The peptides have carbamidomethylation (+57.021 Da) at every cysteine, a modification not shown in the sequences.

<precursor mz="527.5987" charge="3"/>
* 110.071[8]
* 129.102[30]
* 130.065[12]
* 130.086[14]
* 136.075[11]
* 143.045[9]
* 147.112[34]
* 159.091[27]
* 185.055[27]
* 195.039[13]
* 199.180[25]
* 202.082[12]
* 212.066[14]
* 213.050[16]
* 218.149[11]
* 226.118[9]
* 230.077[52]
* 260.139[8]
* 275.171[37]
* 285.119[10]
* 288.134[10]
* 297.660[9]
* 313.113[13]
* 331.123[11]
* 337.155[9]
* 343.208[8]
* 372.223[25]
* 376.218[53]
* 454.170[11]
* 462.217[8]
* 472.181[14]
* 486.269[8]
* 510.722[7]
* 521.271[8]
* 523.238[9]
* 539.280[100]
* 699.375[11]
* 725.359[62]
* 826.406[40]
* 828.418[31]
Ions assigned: y1 147.112; y2 275.171; y3 372.223; y4 486.269; b3 337.155; b4 523.238; y1-H2O 129.102; y1-NH3 130.086; immonium H 110.071; immonium W 159.091
Sequence: AQHWVSSGELNPQK
Posterior probability: 90%
Calculated mass: 1579.7743 Da | Intensity explained: 24% | Observed mass: 1579.774 Da
Another precursor seems to contribute: DNTWYTGAK (2+, m/z 528.24): y2 218.149; b2 230.077; b3 331.123; y4 376.218; y5 539.280; y6 725.359; y7 826.406

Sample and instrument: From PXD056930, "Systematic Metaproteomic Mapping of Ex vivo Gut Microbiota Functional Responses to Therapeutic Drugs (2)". The sample: organism: human gut metagenome; material: feces (ex vivo cultured gut microbiota). Proteolysis: trypsin. Acquisition: HCD on Orbitrap Exploris 480.